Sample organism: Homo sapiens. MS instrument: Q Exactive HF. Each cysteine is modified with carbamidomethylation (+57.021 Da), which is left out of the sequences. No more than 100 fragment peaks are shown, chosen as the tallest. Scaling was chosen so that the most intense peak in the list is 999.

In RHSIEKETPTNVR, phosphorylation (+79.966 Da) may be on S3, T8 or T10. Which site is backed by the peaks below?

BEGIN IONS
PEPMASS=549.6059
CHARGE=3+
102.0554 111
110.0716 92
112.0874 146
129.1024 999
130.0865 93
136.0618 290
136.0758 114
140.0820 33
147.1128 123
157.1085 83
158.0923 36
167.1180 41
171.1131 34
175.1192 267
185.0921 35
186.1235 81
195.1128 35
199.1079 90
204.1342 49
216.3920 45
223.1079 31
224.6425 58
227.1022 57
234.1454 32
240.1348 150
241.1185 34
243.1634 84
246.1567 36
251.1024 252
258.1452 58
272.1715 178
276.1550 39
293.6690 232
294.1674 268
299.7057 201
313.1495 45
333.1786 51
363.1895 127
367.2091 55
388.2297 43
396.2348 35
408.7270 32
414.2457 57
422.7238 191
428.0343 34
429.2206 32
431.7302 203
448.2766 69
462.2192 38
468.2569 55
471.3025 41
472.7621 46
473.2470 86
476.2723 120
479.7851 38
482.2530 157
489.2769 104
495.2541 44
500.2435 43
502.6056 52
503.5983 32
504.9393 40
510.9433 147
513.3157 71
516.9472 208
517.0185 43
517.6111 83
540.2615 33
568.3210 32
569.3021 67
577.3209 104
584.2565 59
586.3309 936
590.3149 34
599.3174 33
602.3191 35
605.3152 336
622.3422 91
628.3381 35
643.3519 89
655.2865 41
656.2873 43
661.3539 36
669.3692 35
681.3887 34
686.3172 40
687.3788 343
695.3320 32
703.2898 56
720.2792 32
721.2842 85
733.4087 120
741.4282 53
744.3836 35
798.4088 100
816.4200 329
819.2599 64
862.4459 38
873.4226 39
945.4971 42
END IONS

It sits on S3: RHS(ph)IEKETPTNVR. The ions y6 at 687.3788, b5 at 703.2898 and y7 at 816.4200 fit S3 and not T8. Supporting ion data: y5 at 586.3309, y6 at 687.3788 and y7 at 816.4200. Fit: S3, not T10.

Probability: 0.99
Peak identities:
175.1192: y1
388.2297: y3
489.2769: y4
586.3309: y5
293.6690: y5^2
687.3788: y6
816.4200: y7
472.7621: y8^2
294.1674: b2
703.2898: b5
157.1085: y1-H2O
158.0923: y1-NH3
568.3210: y5-H2O
569.3021: y5-NH3
669.3692: y6-H2O
798.4088: y7-H2O
628.3381: y11-H3PO4^2
276.1550: b2-H2O
363.1895: b3-H3PO4
476.2723: b4-H3PO4
605.3152: b5-H3PO4
733.4087: b6-H3PO4
367.2091: b6-H3PO4^2
862.4459: b7-H3PO4
431.7302: b7-H3PO4^2
482.2530: b8-H3PO4^2
516.9472: precursor-H3PO4^3
171.1131: TP-CO internal
199.1079: TP internal
240.1348: EK-H2O internal
258.1452: EK internal
313.1495: PTN internal
102.0554: Imm-E
110.0716: Imm-H
112.0874: Imm-R-NH3